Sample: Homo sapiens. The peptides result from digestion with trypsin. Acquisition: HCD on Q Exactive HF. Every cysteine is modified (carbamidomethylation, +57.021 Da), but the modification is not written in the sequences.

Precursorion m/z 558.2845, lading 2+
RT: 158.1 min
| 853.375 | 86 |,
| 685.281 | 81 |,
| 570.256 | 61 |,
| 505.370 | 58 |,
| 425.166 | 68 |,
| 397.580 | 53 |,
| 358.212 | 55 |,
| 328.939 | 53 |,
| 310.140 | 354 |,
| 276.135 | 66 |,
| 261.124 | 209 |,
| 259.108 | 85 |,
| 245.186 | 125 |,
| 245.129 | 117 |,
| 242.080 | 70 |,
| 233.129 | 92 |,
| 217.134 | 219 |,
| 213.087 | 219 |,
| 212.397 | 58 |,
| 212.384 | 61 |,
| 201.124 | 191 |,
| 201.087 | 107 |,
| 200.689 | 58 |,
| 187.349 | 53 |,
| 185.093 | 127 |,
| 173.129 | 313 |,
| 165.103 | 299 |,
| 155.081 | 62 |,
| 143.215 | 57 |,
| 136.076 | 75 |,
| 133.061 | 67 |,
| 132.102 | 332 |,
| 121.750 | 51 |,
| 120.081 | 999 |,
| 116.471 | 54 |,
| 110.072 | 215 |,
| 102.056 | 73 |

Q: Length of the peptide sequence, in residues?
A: A total of 10 residues.

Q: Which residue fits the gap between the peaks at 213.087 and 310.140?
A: It works out to 97.053, which fits proline (P) (residue mass 97.053).

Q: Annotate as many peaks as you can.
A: y1 (132.10); y2 (245.19); b2 (213.09); b3 (310.14); b4 (425.17); b6 (685.28); b8-H2O (853.38); a2 (185.09); internal-PPDPY (570.26); Y immonium (136.08)

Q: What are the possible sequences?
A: DPPDPYVSLL (almost certain)

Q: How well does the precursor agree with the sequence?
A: That is an error of -0.2 ppm, since the calculated m/z is 558.2846.